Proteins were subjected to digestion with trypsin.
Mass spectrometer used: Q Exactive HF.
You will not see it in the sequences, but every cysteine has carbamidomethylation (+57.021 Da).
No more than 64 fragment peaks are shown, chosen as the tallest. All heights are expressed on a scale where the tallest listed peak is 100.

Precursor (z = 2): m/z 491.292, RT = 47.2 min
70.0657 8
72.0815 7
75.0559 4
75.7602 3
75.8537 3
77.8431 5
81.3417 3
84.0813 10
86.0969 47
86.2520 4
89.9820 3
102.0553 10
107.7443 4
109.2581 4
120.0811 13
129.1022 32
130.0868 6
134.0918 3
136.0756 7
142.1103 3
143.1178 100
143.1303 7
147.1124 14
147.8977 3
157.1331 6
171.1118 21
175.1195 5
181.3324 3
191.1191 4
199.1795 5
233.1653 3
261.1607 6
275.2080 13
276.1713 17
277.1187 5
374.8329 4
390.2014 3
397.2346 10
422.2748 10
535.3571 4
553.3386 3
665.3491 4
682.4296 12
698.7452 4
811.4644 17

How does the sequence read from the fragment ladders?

The precursor appears at m/z 491.292 with charge 2+; its neutral mass is 980.569 Da.

y ladder, starting at 19.018 for water plus a proton, read from the C-terminus:
y1 147.1124: +128.0946 = K
y2 275.2080: +128.0956 = K
y3 422.2748: +147.0668 = F
y4 535.3571: +113.0823 = L/I
y5 682.4296: +147.0725 = F
y6 811.4644: +129.0348 = E
Gap between the last y ion and the whole peptide (MH+): 170.11 = a gap that may be A + V, or G + L/I (this step gives no order)

Reading, N- to C-terminus: (170.11 Da)EFLFKK (unresolved stretches are given as masses). Mass does not tell L from I, so L stands for either.

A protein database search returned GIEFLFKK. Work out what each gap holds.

170.11: GI, 170.106 by calculation
Total: 980.570 Da calculated, 980.569 Da from the precursor.

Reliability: secure
Annotation: 84.0813 = imm K-NH3 | 86.0969 = imm L/I | 102.0553 = imm E | 120.0811 = imm F | 129.1022 = y1-H2O | 130.0868 = y1-NH3 | 143.1178 = a2 | 147.1124 = y1 | 171.1118 = b2 | 233.1653 = internal FL-CO | 261.1607 = internal FL | 275.2080 = y2 | 276.1713 = internal FK | 277.1187 = internal EF | 390.2014 = internal IEF | 397.2346 = y6-H2O++ | 422.2748 = y3 | 535.3571 = y4 | 682.4296 = y5 | 811.4644 = y6